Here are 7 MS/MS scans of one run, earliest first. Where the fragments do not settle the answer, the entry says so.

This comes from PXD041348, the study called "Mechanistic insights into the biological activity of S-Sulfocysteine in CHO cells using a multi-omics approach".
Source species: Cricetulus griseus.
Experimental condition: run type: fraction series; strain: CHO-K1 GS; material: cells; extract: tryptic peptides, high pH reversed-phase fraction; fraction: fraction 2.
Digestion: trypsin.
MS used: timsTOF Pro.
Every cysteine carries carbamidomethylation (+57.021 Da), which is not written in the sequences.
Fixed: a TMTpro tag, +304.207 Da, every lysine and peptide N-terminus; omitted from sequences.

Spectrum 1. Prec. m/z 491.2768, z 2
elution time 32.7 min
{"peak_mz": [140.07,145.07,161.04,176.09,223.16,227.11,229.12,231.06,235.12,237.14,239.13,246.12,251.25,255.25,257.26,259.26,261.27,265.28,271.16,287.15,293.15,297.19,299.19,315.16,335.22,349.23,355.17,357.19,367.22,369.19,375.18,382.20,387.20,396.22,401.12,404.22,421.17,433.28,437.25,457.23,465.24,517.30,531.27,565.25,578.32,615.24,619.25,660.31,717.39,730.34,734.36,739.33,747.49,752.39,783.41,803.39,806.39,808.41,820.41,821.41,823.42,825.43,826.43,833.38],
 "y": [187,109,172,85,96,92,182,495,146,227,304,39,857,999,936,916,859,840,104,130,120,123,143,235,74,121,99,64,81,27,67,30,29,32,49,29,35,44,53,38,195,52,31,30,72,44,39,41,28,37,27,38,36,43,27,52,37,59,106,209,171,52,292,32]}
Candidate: unassigned

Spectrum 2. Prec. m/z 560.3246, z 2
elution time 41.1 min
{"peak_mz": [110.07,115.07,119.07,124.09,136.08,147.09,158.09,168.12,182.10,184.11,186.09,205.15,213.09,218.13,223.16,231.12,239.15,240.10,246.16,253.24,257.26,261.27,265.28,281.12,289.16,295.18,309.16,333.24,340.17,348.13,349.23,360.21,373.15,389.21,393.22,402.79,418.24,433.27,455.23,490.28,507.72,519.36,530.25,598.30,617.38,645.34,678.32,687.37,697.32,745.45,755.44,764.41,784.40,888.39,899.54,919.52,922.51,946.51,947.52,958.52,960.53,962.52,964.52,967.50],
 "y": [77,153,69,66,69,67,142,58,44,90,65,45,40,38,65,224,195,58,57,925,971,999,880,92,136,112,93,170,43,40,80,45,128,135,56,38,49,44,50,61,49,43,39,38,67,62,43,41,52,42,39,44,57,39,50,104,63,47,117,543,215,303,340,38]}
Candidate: no peptide assigned

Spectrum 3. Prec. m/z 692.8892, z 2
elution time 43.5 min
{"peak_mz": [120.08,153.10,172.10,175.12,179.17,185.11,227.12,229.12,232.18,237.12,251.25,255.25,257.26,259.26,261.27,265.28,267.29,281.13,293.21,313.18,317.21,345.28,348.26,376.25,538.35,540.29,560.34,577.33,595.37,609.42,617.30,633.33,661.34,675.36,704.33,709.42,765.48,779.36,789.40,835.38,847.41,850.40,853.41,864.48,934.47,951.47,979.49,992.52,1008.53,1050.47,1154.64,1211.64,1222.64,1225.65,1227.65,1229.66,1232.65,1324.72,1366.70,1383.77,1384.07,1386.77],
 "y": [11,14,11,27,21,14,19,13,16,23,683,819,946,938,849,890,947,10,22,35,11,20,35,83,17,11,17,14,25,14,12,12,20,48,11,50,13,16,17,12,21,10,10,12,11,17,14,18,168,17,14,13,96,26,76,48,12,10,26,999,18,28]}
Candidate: none found

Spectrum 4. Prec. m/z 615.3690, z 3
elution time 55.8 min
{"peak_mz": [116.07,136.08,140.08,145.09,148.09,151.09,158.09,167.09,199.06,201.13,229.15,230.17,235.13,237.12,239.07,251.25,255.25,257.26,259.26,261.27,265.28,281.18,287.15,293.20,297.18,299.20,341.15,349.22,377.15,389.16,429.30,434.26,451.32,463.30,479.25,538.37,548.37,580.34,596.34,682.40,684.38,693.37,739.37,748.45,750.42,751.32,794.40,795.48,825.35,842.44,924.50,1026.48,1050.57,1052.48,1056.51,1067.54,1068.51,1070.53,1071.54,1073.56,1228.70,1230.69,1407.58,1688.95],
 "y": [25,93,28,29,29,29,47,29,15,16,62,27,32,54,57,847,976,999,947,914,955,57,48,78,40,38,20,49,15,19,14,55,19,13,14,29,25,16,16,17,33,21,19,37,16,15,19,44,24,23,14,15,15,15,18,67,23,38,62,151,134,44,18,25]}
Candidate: unknown

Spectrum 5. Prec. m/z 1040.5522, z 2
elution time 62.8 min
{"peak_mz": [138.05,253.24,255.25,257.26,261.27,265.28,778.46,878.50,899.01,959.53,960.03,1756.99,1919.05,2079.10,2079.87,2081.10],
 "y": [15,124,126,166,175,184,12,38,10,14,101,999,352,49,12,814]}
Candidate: unassigned

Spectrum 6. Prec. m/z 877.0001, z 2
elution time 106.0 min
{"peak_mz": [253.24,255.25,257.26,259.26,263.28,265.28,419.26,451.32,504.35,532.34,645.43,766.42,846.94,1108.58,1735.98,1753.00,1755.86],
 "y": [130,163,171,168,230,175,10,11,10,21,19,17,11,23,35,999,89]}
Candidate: NLLSLDFDRVTR
Certainty: moderate, 80%
Matched peaks: {"y(9)": 1108.58, "b(1)": 419.26, "b(2)": 532.34, "b(3)": 645.43, "a(2)": 504.35, "precursor": 1753.00}

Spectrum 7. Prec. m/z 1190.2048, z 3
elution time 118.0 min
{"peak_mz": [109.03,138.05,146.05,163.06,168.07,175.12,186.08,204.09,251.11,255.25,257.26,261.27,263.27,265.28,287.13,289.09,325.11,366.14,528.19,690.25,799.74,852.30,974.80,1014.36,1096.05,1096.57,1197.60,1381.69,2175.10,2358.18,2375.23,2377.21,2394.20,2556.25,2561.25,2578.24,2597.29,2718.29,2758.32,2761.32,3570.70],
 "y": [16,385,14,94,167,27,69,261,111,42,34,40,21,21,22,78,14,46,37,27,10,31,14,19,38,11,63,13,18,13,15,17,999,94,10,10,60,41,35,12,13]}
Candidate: no reliable match